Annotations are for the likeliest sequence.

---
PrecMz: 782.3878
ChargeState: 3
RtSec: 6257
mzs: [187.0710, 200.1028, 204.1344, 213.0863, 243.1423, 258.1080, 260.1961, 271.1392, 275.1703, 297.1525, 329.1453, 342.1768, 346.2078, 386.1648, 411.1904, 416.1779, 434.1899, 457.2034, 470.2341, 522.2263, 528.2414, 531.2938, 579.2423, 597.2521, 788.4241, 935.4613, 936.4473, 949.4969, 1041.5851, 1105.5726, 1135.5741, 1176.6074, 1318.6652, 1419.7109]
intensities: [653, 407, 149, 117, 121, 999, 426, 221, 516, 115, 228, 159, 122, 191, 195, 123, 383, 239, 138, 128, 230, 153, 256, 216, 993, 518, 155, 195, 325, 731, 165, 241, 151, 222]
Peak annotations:
204.13	y2
275.17	y3
346.21	y4
531.29	y6
788.42	y9
935.46	y10
1105.57	y12
1176.61	y13
1318.67	y15
1419.71	y16
187.07	b2
258.11	b3
329.15	b4
386.16	b5
457.20	b6
528.24	b7
200.10	internal-AQ
271.14	internal-AAQ
342.18	internal-AAAQ
Candidate peptides:
* DAAAGAAAQAQTAAAGLM(+15.99)GSLNAAAGK - almost certain
Modifications: oxidation on M18
Elemental formula: C95H161N31O36S
Monoisotopic mass: 2344.1441 Da
Matched intensity: 70%
Bond coverage: 16 of 26
From protein: ADP-ribosylglycohydrolase (CHLRE_11g477950v5, A0A2K3D8I0)
Residues: 923-949
Species: Chlamydomonas reinhardtii
Observed mass: 2344.142 Da
Order not shown by the fragments: D1-A2, A8-Q11, G16-L17, G19-L21, N22-A23, G26-K27

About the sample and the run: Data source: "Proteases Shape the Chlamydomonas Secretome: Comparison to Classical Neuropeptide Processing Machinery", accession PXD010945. The biological material was derived from Chlamydomonas reinhardtii. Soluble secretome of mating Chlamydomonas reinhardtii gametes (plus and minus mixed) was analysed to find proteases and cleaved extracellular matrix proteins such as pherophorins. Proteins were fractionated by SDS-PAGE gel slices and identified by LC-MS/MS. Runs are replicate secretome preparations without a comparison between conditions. Proteolysis was carried out with trypsin. For these measurements the instrument was Orbitrap Fusion.